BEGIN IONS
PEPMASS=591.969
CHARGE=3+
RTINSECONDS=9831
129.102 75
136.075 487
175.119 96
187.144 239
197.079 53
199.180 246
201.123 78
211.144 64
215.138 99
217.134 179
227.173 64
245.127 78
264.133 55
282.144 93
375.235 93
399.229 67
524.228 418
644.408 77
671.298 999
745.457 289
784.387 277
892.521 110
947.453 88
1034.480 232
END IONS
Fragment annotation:
  136.075 immonium Y
  175.119 y1
  199.180 a2
  201.123 int. TV
  227.173 b2
  245.127 y2-NH3
  375.235 y3
  524.228 y4
  671.298 y5
  784.387 y6
  947.453 y7
  1034.480 y8
Possible sequences:
1. LLDPTTVSYIFC[+45.9877]ISR, secure
Modifications: methylthio (MMTS) blocking on C12
Molecular formula: C80H128N18O23S2
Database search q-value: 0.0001
Source protein: Proteasome subunit alpha type-1 (SCL1, P21243)
Residues: 63-77
Species: Saccharomyces cerevisiae
Order not shown by the fragments: D3-V7, I13-S14

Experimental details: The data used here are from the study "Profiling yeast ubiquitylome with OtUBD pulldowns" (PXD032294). The analysed material came from Saccharomyces cerevisiae. The sample: material: whole cell lysate, affinity pulldown eluate; medium: YPD; time: mid-exponential phase. Proteins were digested with trypsin. The mass spectrometer was Q Exactive.